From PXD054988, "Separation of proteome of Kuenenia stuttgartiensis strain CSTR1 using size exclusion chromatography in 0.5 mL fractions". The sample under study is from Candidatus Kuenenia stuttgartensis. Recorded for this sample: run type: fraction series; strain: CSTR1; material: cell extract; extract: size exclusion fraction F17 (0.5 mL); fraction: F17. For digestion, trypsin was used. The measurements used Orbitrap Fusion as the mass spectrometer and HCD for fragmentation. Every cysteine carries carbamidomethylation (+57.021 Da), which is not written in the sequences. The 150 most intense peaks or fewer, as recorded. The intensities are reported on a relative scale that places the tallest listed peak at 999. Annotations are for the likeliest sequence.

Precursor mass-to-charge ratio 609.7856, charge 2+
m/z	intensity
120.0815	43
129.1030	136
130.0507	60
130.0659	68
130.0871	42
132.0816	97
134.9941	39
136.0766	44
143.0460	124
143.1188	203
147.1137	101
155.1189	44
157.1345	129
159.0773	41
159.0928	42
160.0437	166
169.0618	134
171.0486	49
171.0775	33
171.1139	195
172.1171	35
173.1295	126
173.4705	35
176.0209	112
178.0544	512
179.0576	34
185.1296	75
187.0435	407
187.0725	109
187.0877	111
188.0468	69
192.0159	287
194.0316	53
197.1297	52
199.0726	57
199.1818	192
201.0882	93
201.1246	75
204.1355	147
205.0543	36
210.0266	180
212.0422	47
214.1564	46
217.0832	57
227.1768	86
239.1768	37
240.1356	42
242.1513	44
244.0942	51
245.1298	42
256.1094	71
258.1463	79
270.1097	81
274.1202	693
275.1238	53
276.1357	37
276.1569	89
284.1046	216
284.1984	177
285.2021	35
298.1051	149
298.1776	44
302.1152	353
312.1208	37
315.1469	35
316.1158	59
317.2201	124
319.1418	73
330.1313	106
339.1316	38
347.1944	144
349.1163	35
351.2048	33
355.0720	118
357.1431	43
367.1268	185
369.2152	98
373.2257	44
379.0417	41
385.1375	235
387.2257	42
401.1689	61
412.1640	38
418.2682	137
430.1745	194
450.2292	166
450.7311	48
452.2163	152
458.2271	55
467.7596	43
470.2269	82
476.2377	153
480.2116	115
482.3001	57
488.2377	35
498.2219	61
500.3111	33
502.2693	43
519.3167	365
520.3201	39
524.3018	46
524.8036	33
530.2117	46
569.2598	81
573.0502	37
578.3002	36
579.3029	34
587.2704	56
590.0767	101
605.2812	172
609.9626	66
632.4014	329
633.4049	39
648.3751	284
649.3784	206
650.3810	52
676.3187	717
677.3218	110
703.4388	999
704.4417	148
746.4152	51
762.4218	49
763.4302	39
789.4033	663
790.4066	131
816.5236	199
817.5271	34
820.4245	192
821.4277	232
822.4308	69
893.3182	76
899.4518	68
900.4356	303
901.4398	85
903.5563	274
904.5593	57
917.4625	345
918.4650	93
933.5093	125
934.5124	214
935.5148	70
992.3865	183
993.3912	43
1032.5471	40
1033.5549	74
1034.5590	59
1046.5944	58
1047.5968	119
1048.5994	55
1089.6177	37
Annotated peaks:
129.1030: y1-H2O
130.0871: y1-NH3
147.1137: y1
159.0928: imm. W
258.1463: y2-H2O
274.1202: a2
275.1238: a2 13C
276.1569: y2
284.1046: b2-H2O
302.1152: b2
312.1208: internal-AEE-H2O
330.1313: internal-AEE
347.1944: y3
401.1689: internal-AEEA
412.1640: b3-H2O
430.1745: b3
450.2292: y8-H2O^2
450.7311: y8-H2O^2 13C
458.2271: y4-H2O
476.2377: y4
587.2704: y5-H2O
605.2812: y5
676.3187: y6
677.3218: y6 13C
789.4033: y7
790.4066: y7 13C
899.4518: y8-H2O
900.4356: y8-NH3
901.4398: y8-NH3 13C
917.4625: y8
918.4650: y8 13C
Plausible peptides:
  DWQIAEEAEK (confidence 0.99)
PTMs: none
Calculated monoisotopic mass: 1217.5564 Da
Source protein: Formate--tetrahydrofolate ligase (ftsH, Q1PUK7)
Taxon: Kuenenia stuttgartiensis
Residues the ladder does not order: D1-W2